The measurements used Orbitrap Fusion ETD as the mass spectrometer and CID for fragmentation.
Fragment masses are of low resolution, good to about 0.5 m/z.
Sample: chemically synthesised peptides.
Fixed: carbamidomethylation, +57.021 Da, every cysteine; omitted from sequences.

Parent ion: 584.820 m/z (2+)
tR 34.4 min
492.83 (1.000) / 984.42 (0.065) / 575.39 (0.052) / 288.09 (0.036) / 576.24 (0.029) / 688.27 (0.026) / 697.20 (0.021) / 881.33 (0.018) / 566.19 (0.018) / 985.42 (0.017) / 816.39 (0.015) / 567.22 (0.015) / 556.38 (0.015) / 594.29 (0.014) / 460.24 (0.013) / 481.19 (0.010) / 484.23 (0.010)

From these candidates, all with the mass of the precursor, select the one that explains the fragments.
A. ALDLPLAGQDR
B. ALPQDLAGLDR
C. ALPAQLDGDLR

Which one? C, ALPAQLDGDLR.

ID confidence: confident, 99%
What each peak is: 288.09 (y2+); 460.24 (y4+); 575.39 (y5+); 688.27 (y6+); 984.42 (y9+); 492.83 (y9++); 481.19 (b5+); 594.29 (b6+); 881.33 (b9+); 985.42 (y9+ iso1)